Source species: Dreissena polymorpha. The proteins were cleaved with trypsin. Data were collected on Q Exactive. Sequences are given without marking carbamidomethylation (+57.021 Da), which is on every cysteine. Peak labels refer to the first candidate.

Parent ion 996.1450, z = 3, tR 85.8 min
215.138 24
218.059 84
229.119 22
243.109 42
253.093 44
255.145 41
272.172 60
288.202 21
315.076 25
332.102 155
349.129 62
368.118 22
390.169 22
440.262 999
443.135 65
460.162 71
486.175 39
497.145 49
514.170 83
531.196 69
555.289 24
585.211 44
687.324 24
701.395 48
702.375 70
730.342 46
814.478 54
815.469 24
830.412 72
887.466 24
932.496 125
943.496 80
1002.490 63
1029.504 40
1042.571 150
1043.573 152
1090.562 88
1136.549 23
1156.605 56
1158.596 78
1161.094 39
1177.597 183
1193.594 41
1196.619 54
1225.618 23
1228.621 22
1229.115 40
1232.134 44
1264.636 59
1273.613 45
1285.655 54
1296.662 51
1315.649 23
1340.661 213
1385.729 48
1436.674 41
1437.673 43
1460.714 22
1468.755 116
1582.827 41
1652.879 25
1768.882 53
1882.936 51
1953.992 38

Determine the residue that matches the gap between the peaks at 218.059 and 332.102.
Gap: 114.043 | Match: asparagine (N) | Residue mass: 114.043

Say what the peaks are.
mz,ion
272.172,y2 +PR
440.262,y4 +PA
555.289,y5 +D
830.412,y7 +QF
943.496,y8 +L
1090.562,y9 +F
1177.597,y10 +S
1340.661,y11 +Y
1468.755,y12 +K
1652.879,y14 +AL
1882.936,y16 +DD
1136.549,y19 2+ +M[Oxidation]EL
1228.621,y21 2+ +AI
218.059,b2 +CG
332.102,b3 +N
460.162,b4 +Q
531.196,b5 +A
255.145,y2-NH3
1196.619,y21-CH4SO 2+
315.076,b3-NH3
443.135,b4-NH3
514.170,b5-NH3
585.211,b6-NH3
229.119,internal LD
243.109,internal NQ
390.169,internal IM[Oxidation]E
1229.115,y21 2+ isotope

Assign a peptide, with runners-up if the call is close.
#1 CGNQAAIM[Oxidation]ELDDALKYSFLQFDPAPR, probability 0.99

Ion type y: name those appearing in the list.
y2, y4, y5, y7, y8, y9, y10, y11, y12, y14, y16, y19 and y21.

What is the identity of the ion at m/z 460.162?
The peak at m/z 460.162 is the ion b4, which here means the first 4 residues (CGNQ), charge 1+.

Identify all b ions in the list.
b2, b3, b4 and b5.